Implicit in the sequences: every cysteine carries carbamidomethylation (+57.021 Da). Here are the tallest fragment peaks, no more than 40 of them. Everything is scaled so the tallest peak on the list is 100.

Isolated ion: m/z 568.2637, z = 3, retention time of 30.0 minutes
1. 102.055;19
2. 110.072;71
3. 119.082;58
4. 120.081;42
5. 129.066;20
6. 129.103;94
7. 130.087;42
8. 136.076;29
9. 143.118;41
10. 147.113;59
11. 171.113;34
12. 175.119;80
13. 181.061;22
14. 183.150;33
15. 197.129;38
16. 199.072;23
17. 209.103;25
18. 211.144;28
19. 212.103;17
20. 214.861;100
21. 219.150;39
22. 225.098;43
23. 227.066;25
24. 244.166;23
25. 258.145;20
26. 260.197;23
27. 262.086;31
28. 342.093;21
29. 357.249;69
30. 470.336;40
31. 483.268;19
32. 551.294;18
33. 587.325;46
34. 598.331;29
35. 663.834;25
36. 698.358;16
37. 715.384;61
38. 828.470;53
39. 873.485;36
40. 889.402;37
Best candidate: EDDQYSHLQGNQLR, 90%
PTMs: none
Mass error: -0.8 ppm
From protein: T-cell surface glycoprotein CD3 gamma chain (CD3G, P09693)
Residues: 167-180
Peak assignments:
y1 +R 175.119
y5 587.325
y6 +Q 715.384
y7 +L 828.470
y8(2+) +H 483.268
y6-NH3 698.358
y11-NH3(2+) 663.834
b2-H2O 227.066
b3-H2O 342.093
a1 102.055
imm. H 110.072
imm. Y 136.076

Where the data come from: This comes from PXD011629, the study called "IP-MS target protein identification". Sample conditions: material: SDS-PAGE gel band of immunoprecipitate; treatment: immunoprecipitation with monoclonal antibody; extract: antibody pull-down, in-gel digest. Digested with trypsin. Which fragmentation method? HCD.